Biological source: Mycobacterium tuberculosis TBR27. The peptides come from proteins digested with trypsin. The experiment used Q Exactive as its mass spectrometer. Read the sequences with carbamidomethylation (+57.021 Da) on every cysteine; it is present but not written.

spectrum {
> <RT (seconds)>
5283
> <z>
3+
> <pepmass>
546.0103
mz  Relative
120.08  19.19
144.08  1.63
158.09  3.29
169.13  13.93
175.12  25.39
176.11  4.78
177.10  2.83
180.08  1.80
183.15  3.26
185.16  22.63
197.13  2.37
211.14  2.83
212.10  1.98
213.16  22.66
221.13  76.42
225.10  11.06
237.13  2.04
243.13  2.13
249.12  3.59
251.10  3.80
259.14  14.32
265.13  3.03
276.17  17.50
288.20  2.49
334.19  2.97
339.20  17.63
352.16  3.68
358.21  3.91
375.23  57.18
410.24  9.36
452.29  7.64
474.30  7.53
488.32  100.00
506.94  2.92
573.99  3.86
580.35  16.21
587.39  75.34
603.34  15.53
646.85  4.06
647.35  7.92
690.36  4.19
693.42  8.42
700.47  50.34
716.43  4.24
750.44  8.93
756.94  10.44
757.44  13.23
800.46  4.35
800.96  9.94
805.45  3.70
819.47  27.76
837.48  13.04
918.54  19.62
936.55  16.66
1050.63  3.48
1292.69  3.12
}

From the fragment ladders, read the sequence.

The precursor at m/z 546.0103 with charge 3+ has a neutral mass of 1635.009 Da.

y ions, from the C-terminus, starting at water plus a proton (19.018):
y1 175.12: +156.10 = R
y2 276.17: +101.05 = T
y3 375.23: +99.06 = V
y4 488.32: +113.09 = L/I
y5 587.39: +99.07 = V
y6 700.47: +113.08 = L/I
MH+ exceeds the last y ion by 935.55, corresponding to a gap that this step does not resolve

Reading from the N-terminal end, the b series starts at a proton (1.007):
b2 211.14: +210.13 = a gap that fits L/I + P (order open)
b4 452.29: +241.15 = a gap that fits L/I + Q (order open)
b? 580.35: +128.06 = a gap that fits Q, or A + G (order open)
b? 693.42: +113.07 = L/I
b? 750.44: +57.02 = G
b? 837.48: +87.04 = S
b? 936.55: +99.07 = V

Combined: <210.13><241.15><128.06>LGSVLVLVTR. These steps give only the mass of each gap. L = Leu or Ile.

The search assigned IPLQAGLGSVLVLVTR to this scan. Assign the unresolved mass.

210.13 Da is IP, whose residues add up to 210.137.
241.15 Da is LQ, whose residues add up to 241.143.
128.06 Da is AG, whose residues add up to 128.059.
Whole peptide: calculated 1635.008 Da, measured 1635.009.

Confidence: 0.98
Matched peaks: [(158.09, "y1-NH3"), (175.12, "y1"), (183.15, "a2"), (185.16, "internal VL-CO"), (211.14, "b2"), (213.16, "internal VL"), (259.14, "y2-NH3"), (276.17, "y2"), (339.20, "internal PLQ"), (358.21, "y3-NH3"), (375.23, "y3"), (410.24, "internal PLQA"), (452.29, "b4"), (488.32, "y4"), (580.35, "b6"), (587.39, "y5"), (693.42, "b7"), (700.47, "y6"), (750.44, "b8"), (819.47, "b9-H2O"), (837.48, "b9"), (918.54, "b10-H2O"), (936.55, "b10")]